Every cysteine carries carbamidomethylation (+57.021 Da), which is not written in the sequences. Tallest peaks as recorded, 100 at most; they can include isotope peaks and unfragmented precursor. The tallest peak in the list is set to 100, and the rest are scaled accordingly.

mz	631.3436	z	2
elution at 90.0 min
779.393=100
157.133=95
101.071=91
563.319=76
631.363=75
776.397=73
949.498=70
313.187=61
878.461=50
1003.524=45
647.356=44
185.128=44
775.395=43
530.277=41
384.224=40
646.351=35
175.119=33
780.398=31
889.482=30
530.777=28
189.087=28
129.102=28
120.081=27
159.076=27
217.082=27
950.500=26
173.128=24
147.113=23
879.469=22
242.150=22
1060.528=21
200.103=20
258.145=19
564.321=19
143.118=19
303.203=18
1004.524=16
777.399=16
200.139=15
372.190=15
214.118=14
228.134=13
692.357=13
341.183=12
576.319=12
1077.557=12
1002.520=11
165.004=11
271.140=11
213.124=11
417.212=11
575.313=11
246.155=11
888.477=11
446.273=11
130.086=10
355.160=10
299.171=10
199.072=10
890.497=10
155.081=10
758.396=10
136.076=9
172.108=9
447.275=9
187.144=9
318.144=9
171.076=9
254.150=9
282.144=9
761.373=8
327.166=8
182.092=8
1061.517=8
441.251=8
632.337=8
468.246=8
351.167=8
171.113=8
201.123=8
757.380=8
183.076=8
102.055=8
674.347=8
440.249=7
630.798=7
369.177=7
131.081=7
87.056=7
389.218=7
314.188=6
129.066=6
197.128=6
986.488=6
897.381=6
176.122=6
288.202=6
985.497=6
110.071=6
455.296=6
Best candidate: ALQAVSEPYGVK (prob. 99%)
Molecular formula: C57H92N14O18; Matched intensity: 47%; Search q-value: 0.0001
Fragment assignments: 147.113 = y1, 303.203 = y3, 563.319 = y5, 692.357 = y6, 779.393 = y7, 878.461 = y8, 949.498 = y9, 1077.557 = y10, 185.128 = b2, 313.187 = b3, 384.224 = b4, 129.102 = y1-H2O, 130.086 = y1-NH3, 674.347 = y6-H2O, 1060.528 = y10-NH3, 530.277 = y10-H2O(2+), 157.133 = a2, 299.171 = int. QAV, 318.144 = int. PYG, 417.212 = int. PYGV, 101.071 = imm Q, 102.055 = imm E, 136.076 = imm Y, 314.188 = b3 M+1, 530.777 = y10-H2O(2+) M+1, 564.321 = y5 M+1, 780.398 = y7 M+1, 879.469 = y8 M+1, 950.500 = y9 M+1
Further peaks fit a co-eluting peptide: TGVNLEAETVAR (2+, m/z 630.33): 159.076 = b2, 175.119 = y1, 246.155 = y2, 258.145 = b3, 372.190 = b4, 446.273 = y4, 575.313 = y5, 646.351 = y6, 775.395 = y7, 888.477 = y8, 1002.520 = y9

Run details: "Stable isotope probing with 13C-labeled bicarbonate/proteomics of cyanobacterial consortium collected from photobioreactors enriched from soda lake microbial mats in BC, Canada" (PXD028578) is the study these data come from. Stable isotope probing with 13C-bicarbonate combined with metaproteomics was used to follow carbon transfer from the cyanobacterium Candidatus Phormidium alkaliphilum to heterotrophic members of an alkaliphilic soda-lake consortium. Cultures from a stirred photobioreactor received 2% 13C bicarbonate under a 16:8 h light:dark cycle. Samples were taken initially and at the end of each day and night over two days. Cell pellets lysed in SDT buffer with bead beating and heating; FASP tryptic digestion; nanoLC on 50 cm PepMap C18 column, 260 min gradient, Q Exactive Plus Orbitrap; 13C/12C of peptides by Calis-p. The sample: organism: cyanobacterial consortium (Candidatus Phormidium alkaliphilum with heterotrophic bacteria); material: cell pellet; treatment: 13C-bicarbonate (2% 13C); setting: stirred photobioreactor, 16:8 h light:dark. Digestion: trypsin. Fragmentation was done with HCD.